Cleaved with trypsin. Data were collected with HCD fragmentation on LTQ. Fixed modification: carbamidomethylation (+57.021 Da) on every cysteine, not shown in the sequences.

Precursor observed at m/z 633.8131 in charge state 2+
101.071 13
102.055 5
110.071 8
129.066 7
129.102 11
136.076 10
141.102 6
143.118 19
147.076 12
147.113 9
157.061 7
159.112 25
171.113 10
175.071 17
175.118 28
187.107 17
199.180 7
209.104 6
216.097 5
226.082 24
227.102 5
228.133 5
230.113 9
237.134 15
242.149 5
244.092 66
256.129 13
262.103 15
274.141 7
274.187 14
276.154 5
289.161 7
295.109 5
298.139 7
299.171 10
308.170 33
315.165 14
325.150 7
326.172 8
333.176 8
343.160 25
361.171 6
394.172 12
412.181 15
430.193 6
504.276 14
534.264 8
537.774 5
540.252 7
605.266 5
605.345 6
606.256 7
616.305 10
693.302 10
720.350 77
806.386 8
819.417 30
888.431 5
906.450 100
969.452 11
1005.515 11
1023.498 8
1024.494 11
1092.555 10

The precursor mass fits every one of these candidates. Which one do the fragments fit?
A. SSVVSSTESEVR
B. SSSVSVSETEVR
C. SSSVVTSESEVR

B, which is SSSVSVSETEVR. Ion matches (b and y): 6 for A, 11 for B and 8 for C.

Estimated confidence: very strong, 99%
Interpreted peaks:
102.055 → imm. E
147.076 → a2
157.061 → b2-18
159.112 → internal SV-28
175.071 → b2
175.118 → y1
187.107 → internal SV
244.092 → b3-18
256.129 → internal SSV-18
262.103 → b3
274.141 → internal SSV
274.187 → y2
333.176 → a4
343.160 → b4-18
361.171 → b4
430.193 → b5-18
504.276 → y4
537.774 → y10-18^2
720.350 → y6
819.417 → y7
906.450 → y8
1005.515 → y9
1092.555 → y10